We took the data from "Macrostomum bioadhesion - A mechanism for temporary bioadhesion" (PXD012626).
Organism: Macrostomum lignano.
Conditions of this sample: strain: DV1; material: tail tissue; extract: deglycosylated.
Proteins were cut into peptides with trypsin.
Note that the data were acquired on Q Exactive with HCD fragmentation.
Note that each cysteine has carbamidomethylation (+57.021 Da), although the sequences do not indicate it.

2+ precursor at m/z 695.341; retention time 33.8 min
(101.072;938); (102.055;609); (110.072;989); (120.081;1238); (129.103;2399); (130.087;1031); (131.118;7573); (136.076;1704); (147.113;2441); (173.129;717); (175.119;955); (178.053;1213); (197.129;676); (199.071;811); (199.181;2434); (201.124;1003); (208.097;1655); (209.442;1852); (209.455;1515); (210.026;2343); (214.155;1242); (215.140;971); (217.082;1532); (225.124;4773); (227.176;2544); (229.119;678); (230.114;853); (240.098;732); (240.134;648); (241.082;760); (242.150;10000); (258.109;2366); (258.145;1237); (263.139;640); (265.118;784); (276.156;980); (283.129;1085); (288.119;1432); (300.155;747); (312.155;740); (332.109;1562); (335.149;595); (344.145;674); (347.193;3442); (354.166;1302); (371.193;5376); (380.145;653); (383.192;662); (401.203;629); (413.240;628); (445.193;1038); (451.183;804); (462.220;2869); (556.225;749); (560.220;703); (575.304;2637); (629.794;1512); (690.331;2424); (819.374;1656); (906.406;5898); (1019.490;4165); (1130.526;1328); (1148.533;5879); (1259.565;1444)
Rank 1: IQELSEDLDAEK
Confidence in the match: 99%
Close rivals: -
Calculated monoisotopic mass: 1388.6671 Da
Bonds covered: 10 of 11
Observed mass: 1388.667 Da
Order not shown by the fragments: I1-Q2
Annotated peaks: {"Imm-Q": 101.072, "Imm-E": 102.055, "y1-18": 129.103, "y1-17": 130.087, "y1": 147.113, "int. LS-28": 173.129, "int. SE-18": 199.071, "int. LS": 201.124, "a2": 214.155, "int. SE": 217.082, "b2-17": 225.124, "int. DL": 229.119, "int. QE-28": 230.114, "int. QE-18": 240.098, "b2": 242.150, "int. QE": 258.109, "y2-18": 258.145, "y2": 276.156, "int. LDA": 300.155, "int. SED": 332.109, "int. DLD": 344.145, "y3": 347.193, "b3-17": 354.166, "b3": 371.193, "y4-17": 445.193, "y4": 462.220, "y5": 575.304, "y11-18^2": 629.794, "y6": 690.331, "y7": 819.374, "y8": 906.406, "y9": 1019.490, "y10-18": 1130.526, "y10": 1148.533, "y11-17": 1259.565}